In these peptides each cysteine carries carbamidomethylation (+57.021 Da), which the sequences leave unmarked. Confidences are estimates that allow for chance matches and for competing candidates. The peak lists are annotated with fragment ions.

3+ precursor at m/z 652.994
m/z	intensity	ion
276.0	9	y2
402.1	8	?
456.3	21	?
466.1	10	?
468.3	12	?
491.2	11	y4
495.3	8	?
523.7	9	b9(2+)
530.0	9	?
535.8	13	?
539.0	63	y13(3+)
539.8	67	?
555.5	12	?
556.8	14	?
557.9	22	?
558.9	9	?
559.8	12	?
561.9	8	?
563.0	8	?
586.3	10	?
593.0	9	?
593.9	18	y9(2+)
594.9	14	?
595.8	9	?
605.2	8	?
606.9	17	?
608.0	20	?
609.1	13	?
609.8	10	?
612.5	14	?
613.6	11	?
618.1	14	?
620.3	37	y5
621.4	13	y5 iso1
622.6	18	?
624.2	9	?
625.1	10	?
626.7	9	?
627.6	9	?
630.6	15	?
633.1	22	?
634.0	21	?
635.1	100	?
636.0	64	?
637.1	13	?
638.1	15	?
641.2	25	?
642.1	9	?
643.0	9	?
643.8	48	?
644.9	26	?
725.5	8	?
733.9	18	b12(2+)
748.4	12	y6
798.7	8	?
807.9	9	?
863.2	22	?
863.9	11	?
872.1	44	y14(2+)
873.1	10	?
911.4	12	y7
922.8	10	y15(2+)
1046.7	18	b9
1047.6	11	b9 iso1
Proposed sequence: ITELKADFQYQESQTR
Confidence in the match: 0.99
Close rivals: none in contention
Modifications: none | Formula: C85H133N23O30 | Share of listed intensity explained: 25% | Protein match: Protein FAM76A (Fam76a, Q922G2) | Position in protein: 246-261 | Precursor neutral mass: 1955.960 Da

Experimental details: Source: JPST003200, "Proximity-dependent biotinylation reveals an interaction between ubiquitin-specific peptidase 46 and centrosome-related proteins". The specimen is from Mus musculus. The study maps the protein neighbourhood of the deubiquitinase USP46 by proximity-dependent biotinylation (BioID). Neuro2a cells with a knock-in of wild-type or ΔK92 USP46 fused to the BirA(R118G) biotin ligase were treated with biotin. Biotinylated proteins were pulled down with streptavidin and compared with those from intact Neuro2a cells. Sample conditions: strain: Neuro2a; material: cells; treatment: biotin; extract: streptavidin pull-down, SDS-PAGE gel slice, in-gel trypsin digest; method: nanoLC C18, LTQ-Orbitrap Velos Pro, data-dependent CID. The digesting enzyme was trypsin. Low-resolution MS/MS; allow 0.5 m/z on fragment masses.